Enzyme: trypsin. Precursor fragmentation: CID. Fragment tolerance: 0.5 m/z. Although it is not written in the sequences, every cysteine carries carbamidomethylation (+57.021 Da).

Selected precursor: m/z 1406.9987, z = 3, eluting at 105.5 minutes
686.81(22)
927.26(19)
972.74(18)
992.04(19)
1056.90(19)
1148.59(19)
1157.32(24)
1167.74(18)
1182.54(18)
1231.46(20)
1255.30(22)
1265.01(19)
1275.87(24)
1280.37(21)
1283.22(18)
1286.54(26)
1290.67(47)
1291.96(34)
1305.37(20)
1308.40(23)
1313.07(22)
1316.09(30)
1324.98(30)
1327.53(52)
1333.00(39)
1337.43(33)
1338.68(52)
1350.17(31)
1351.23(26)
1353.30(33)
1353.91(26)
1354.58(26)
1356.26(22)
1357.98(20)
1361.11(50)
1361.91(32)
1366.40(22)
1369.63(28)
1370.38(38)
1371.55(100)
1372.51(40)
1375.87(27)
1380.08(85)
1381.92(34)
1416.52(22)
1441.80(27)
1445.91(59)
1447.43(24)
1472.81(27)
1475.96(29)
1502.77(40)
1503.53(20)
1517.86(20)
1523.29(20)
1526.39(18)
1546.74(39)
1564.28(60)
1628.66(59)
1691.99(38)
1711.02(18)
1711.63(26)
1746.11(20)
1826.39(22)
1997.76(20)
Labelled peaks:
927.26  y7
1447.43  y11
1746.11  y30(2+)
1056.90  b19(2+)
1517.86  b28(2+)
1826.39  b33(2+)
1711.63  b31-H2O(2+) or b31-NH3(2+)
Top hit: MLGQTPTKEELDAIIEEVDEDGSGTIDFEEFLVM[Oxidation]M[Oxidation]VR
Estimated confidence: uncertain, 60%